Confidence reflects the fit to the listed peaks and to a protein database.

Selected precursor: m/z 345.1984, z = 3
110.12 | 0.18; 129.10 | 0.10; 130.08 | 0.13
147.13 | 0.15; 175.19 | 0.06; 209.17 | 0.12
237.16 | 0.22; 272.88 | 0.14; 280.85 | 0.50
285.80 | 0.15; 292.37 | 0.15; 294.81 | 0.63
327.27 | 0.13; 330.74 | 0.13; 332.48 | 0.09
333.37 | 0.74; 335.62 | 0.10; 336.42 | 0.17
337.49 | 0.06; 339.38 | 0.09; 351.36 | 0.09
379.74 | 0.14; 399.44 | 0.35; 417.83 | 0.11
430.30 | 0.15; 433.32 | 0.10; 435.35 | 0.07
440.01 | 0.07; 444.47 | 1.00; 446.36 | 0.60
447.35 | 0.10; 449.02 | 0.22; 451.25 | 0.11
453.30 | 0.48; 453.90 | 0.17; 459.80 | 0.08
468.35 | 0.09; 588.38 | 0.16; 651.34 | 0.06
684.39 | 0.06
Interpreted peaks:
444.47: b8^2+
333.37: y3
294.81: b5^2+
446.36: y4
399.44: y7^2+
449.02: y8^2+
237.16: b2
110.12: Imm-H
588.38: b5
147.13: y1
292.37: y5^2+
285.80: b5-18^2+
379.74: b7^2+
130.08: y1-17
209.17: a2
451.25: b4
433.32: b4-18
447.35: y4 isotope
129.10: y1-18
351.36: b6^2+
339.38: precursor-18^3+
435.35: b8-18^2+
440.01: y8-18^2+
684.39: y6
Call: HVLTHLGEK (prob. 0.99)
Modified residues: none | Molecular formula: C46H76N14O13 | Explained intensity: 70% | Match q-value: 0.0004 | Neutral mass: 1032.573 Da | Order taken from the database: none

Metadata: Taxon: Magallana gigas. Sample conditions: material: gill mitochondria. Digested with trypsin. Fragmentation by CID. Fragment m/z values are accurate only to about 0.5.